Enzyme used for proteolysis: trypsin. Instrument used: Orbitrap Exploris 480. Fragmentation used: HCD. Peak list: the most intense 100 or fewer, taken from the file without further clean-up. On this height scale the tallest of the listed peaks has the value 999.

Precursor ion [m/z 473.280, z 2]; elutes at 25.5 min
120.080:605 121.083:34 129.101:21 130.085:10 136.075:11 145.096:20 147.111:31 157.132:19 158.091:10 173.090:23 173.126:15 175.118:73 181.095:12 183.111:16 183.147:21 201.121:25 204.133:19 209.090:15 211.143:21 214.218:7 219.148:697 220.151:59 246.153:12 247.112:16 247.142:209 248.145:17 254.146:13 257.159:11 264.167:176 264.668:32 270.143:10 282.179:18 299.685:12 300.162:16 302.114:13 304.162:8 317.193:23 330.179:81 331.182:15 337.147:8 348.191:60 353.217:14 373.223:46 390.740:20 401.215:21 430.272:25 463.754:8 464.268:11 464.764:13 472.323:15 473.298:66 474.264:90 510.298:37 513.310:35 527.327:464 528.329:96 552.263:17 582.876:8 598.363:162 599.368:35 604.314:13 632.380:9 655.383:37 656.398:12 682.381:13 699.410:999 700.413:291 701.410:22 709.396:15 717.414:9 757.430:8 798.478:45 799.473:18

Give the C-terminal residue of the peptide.
Arginine, written R.

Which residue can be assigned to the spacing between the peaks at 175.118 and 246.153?
That is a gap of 71.035, so it matches alanine (A) (residue mass 71.037).

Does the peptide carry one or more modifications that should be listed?
Modifications to report: none.

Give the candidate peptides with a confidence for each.
FVTAPIAAR
Confidence in the match: 99%

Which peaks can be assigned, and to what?
m/z 120.08: imm. F
m/z 121.08: imm. F isotope
m/z 145.10: TA-CO internal
m/z 158.09: y1-NH3
m/z 173.09: TA internal
m/z 173.13: VT-CO internal
m/z 175.12: y1
m/z 183.11: VT-H2O internal
m/z 183.15: PI-CO internal
m/z 201.12: VT internal
m/z 211.14: PI internal
m/z 219.15: a2
m/z 220.15: a2 isotope
m/z 246.15: y2
m/z 247.14: b2
m/z 248.15: b2 isotope
m/z 264.17: y5++
m/z 264.67: y5++ isotope
m/z 270.14: TAP internal
m/z 282.18: API internal
m/z 299.69: y6++
m/z 300.16: y3-NH3
m/z 317.19: y3
m/z 330.18: b3-H2O
m/z 331.18: b3-H2O isotope
m/z 348.19: b3
m/z 353.22: APIA internal
m/z 390.74: y8-H2O++
m/z 401.22: b4-H2O
m/z 430.27: y4
m/z 464.27: precursor-H2O++
m/z 464.76: precursor-NH3++
m/z 510.30: y5-NH3
m/z 527.33: y5
m/z 528.33: y5 isotope
m/z 598.36: y6
m/z 599.37: y6 isotope
m/z 682.38: b7-H2O
m/z 699.41: y7
m/z 700.41: y7 isotope
m/z 701.41: y7 2nd isotope
m/z 798.48: y8

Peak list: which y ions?
y1, y2, y3, y4, y5, y6, y7 and y8.